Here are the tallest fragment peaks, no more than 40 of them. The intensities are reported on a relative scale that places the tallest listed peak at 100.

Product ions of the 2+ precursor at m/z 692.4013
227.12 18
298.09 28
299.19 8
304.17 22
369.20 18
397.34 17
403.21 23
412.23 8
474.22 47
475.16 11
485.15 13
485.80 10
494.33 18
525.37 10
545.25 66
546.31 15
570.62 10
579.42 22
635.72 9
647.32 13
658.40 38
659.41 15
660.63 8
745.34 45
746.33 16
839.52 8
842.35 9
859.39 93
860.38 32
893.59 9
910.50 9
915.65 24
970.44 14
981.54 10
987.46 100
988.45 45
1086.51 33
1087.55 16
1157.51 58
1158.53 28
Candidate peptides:
1. LIAVQNSLAAVER (99%)
Mods: none | Formula: C60H106N18O19 | Mass error: -0.1 ppm | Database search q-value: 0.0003 | Protein: RNA-binding protein (TCDM_00524, V5BSB1) | Residues: 124-136
Peak annotations: 304.17 = y2 +ER, 403.21 = y3 +V, 474.22 = y4 +A, 545.25 = y5 +A, 658.40 = y6 +L, 745.34 = y7 +S, 859.39 = y8 +N, 987.46 = y9 +Q, 494.33 = y9 2+, 1086.51 = y10 +V, 1157.51 = y11 +A, 579.42 = y11 2+, 635.72 = y12 2+ +I, 227.12 = b2 +LI, 298.09 = b3 +A, 397.34 = b4 +V, 525.37 = b5 +Q, 839.52 = b8 +NSL, 910.50 = b9 +A, 981.54 = b10 +A, 842.35 = y8-NH3, 970.44 = y9-NH3, 369.20 = a4, 475.16 = y4 isotope, 546.31 = y5 isotope, 659.41 = y6 isotope, 746.33 = y7 isotope, 860.38 = y8 isotope, 988.45 = y9 isotope, 1087.55 = y10 isotope, 1158.53 = y11 isotope

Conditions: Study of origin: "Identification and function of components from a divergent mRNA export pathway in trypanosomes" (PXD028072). This sample is of Trypanosoma cruzi Dm28c origin. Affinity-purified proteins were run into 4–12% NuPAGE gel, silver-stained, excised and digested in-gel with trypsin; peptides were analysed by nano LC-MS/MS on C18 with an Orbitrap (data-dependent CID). Recorded for this sample: strain: Dm28c; treatment: pull-down bait TcSub2. Digestion: trypsin. Spectra were acquired on LTQ Orbitrap XL ETD. Fragment tolerance: 0.5 m/z.